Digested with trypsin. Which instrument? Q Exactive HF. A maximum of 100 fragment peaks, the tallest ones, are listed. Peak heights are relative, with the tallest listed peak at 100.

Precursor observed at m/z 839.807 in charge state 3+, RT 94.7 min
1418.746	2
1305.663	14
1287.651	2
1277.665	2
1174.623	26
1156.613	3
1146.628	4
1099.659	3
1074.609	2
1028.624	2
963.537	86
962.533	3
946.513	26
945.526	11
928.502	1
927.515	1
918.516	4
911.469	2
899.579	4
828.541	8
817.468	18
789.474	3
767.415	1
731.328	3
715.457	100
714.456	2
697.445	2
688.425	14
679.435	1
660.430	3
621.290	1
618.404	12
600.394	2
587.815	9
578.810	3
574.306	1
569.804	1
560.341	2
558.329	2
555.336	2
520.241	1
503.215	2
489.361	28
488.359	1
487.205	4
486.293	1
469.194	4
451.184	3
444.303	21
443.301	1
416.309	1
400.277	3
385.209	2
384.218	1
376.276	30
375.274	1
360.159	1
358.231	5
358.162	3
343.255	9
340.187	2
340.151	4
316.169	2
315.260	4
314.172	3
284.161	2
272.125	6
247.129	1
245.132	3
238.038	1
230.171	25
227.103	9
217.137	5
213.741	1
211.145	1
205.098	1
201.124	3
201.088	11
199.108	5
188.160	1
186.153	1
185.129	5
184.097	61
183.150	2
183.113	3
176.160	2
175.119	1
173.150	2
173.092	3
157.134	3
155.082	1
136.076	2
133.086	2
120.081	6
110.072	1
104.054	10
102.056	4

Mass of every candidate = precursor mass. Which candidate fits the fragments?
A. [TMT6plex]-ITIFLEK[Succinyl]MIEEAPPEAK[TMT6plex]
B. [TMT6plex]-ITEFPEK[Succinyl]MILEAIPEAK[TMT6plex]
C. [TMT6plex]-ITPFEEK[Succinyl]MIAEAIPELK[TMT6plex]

[TMT6plex]-ITPFEEK[Succinyl]MIAEAIPELK[TMT6plex] (C). Match counts for b and y ions: 3 for A, 10 for B and 18 for C.

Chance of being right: 0.90
Labelled peaks:
- 715.46: y(4)+
- 376.28: y(1)+
- 489.36: y(2)+
- 1174.62: b(7)+
- 946.51: b(6)+
- 230.17: intact tag
- 444.30: b(2)+
- 817.47: b(5)+
- 1305.66: b(8)+
- 688.43: b(4)+
- 618.40: y(3)+
- 201.09: internal AE
- 104.05: imm(M)
- 343.26: b(1)+
- 587.82: b(7)++
- 227.10: internal PE
- 828.54: y(5)+
- 272.13: internal AEA
- 120.08: imm(F)
- 358.23: y(4)++
- 185.13: internal IA
- 199.11: internal TP
- 217.14: internal MI-CO
- 102.06: imm(E)
- 899.58: y(6)+
- 315.26: a(1)+
- 469.19: internal EEK[Succinyl]-H2O
- 1146.63: a(7)+
- 918.52: a(6)+
- 340.15: internal EK[Succinyl]-H2O
- 487.21: internal EEK[Succinyl]
- 173.09: internal AE-CO
- 358.16: internal EK[Succinyl]
- 245.13: internal MI
- 660.43: a(4)+
- 789.47: a(5)+
- 157.13: internal IA-CO
- 314.17: internal IAE
- 578.81: b(7)-H2O++
- 731.33: internal PFEEK[Succinyl]
- 1099.66: y(8)+
- 1156.61: b(7)-H2O+
- 600.39: y(3)-H2O+
- 340.19: internal IPE
- 1287.65: b(8)-H2O+
- 1028.62: y(7)+
- 1418.75: b(9)+
- 385.21: internal IAEA
- 1277.67: a(8)+
- 183.15: internal IP-CO
- 503.22: internal PFEE
- 697.45: y(4)-H2O+
- 316.17: internal MIA
- 928.50: b(6)-H2O+
- 360.16: internal K[Succinyl]M
- 211.15: internal IP
- 416.31: a(2)+